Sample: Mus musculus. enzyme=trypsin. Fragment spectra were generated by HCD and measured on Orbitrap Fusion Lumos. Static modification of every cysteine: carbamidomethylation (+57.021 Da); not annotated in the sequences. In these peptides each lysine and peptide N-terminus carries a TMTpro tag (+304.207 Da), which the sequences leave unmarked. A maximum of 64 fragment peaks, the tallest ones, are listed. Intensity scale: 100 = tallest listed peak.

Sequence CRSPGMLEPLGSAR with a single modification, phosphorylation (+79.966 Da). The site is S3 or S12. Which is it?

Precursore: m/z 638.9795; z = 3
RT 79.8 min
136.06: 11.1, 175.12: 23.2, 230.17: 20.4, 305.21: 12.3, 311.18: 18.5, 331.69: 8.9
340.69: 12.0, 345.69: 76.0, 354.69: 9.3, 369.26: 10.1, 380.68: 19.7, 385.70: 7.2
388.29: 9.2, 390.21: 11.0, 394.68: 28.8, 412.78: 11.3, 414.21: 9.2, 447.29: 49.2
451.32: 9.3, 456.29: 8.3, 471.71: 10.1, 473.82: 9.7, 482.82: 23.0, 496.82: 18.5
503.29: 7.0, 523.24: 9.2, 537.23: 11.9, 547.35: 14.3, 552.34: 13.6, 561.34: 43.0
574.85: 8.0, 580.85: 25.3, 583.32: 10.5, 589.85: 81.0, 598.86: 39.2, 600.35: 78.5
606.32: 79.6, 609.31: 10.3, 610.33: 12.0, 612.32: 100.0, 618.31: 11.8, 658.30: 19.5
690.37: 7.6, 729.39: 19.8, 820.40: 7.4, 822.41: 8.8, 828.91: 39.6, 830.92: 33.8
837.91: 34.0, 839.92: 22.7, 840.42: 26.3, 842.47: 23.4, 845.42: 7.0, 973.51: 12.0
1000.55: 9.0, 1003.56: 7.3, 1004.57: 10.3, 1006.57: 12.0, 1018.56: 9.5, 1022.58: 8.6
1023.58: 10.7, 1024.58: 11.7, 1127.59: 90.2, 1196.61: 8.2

With the modification at S3, the peptide reads CRS[Phospho]PGMLEPLGSAR. With the modification on S3 there is a fit to b3(2+) at 394.68, y6 at 600.35 and y11 at 1127.59; with it on S12 there is not.

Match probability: 99%
Peaks accounted for: {"175.12": "y1 +R", "390.21": "y4 +GSA", "503.29": "y5 +L", "600.35": "y6 +P", "729.39": "y7 +E", "842.47": "y8 +L", "973.51": "y9 +M", "1127.59": "y11 +PG", "311.18": "b2(2+) +CR", "394.68": "b3(2+) +S[Phospho]", "471.71": "b5(2+) +PG", "537.23": "b6(2+) +M", "658.30": "b8(2+) +LE", "583.32": "y6-NH3", "1196.61": "y12-H3PO4", "690.37": "b3-H3PO4", "345.69": "b3-H3PO4(2+)", "609.31": "b8-H3PO4(2+)", "606.32": "precursor-H3PO4(3+)", "305.21": "tag ion"}